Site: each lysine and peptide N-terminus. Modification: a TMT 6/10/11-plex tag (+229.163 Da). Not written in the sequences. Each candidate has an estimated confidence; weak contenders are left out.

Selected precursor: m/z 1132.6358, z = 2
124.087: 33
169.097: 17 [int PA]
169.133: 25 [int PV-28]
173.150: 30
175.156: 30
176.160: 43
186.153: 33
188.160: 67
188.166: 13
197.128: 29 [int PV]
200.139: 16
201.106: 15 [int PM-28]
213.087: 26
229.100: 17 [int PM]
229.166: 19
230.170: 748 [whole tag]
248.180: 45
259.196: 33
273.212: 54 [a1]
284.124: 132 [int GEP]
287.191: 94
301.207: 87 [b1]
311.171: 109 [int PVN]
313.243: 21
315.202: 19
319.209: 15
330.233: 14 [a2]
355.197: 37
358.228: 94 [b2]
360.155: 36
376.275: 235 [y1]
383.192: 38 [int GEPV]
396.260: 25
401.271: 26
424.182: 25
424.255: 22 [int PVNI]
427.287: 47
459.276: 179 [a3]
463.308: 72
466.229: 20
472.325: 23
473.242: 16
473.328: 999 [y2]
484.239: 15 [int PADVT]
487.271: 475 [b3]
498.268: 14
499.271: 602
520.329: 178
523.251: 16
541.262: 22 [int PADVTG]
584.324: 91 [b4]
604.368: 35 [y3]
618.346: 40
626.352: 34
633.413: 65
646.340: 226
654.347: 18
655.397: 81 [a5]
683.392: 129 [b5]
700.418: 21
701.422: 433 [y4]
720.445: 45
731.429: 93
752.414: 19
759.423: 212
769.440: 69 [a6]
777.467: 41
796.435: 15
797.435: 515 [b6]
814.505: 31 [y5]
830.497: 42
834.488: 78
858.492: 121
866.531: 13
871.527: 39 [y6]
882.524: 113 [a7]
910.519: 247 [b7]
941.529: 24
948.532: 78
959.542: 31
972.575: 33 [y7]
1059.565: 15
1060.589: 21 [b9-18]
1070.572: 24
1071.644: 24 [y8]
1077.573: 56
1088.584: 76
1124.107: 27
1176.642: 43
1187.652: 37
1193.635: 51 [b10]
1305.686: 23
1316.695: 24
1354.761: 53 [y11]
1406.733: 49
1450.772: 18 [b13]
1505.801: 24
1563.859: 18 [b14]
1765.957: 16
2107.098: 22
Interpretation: AGEPVNIPADVTGLPMPK (0.99)
Calculated mass: 2263.2652 Da
Matched intensity: 62%
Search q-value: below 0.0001
Organism: Equus caballus
Stretches of unproven order: P8-D10
Another precursor seems to contribute: GPDFLVTEVENGGSLGSK (2+, m/z 1132.60): 463.308 = y2, 499.271 = b3, 520.329 = y3, 633.413 = y4, 646.340 = b4, 720.445 = y5, 759.423 = b5, 777.467 = y6, 834.488 = y7, 858.492 = b6, 948.532 = y8, 959.542 = b7, 1077.573 = y9, 1088.584 = b8, 1176.642 = y10, 1187.652 = b9, 1305.686 = y11, 1316.695 = b10, 1406.733 = y12, 1505.801 = y13, 1765.957 = y15

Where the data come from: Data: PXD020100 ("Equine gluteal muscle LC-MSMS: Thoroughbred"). organism=Equus caballus. Conditions of this sample: strain: Thoroughbred; material: gluteus medius muscle; mixed groups: 5 RER-susceptible and 5 control horses in one TMT11 multiplex. The proteins had been digested by trypsin. Source instrument: Q Exactive HF.